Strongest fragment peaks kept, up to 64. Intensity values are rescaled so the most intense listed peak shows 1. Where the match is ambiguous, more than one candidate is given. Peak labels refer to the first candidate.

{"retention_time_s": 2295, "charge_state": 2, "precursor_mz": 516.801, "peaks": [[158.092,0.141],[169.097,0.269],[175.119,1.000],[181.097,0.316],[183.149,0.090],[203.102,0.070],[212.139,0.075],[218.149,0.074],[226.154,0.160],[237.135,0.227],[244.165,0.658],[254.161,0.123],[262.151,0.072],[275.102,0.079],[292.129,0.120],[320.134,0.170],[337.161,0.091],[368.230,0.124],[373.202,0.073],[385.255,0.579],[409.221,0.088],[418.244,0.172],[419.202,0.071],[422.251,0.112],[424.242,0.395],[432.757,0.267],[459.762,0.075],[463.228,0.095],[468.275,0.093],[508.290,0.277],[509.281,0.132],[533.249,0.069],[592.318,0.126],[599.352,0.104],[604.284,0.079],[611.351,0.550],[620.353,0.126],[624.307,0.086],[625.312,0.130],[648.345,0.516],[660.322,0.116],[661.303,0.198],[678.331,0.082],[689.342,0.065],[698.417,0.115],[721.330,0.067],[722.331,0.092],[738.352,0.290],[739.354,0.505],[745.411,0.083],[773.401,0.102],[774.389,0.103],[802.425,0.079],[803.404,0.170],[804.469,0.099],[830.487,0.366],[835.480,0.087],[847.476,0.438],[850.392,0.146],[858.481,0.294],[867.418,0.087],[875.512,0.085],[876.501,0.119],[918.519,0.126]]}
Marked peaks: 175.12 = y1 +R, 385.26 = y3 +PL, 611.35 = y5 +PE, 432.76 = y7 2+ +PR, 468.28 = y8 2+ +A, 169.10 = b2 +PA, 422.25 = b4 +PR, 648.35 = b6 +PE, 373.20 = b7 2+ +P, 858.48 = b8 +L, 158.09 = y1-NH3, 368.23 = y3-NH3, 847.48 = y7-NH3, 424.24 = y7-NH3 2+, 918.52 = y8-NH3, 459.76 = y8-NH3 2+, 620.35 = a6, 830.49 = a8, 508.29 = parent-NH3 2+, 254.16 = internal PR
ID: PAPRPEPLR [fair, 80%]
Likely interfering peptide: QAHVNAGLPK, 2+, precursor 517.79. Ions: 244.17 = y2, 337.16 = b3, 599.35 = y6, 678.33 = b7, 698.42 = y7, 835.48 = y8

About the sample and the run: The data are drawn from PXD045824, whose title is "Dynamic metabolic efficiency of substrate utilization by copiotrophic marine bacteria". The study covers Alteromonas macleodii and Ruegeria pomeroyi DSS-3. Digestion enzyme: trypsin. The instrument used was Orbitrap Fusion.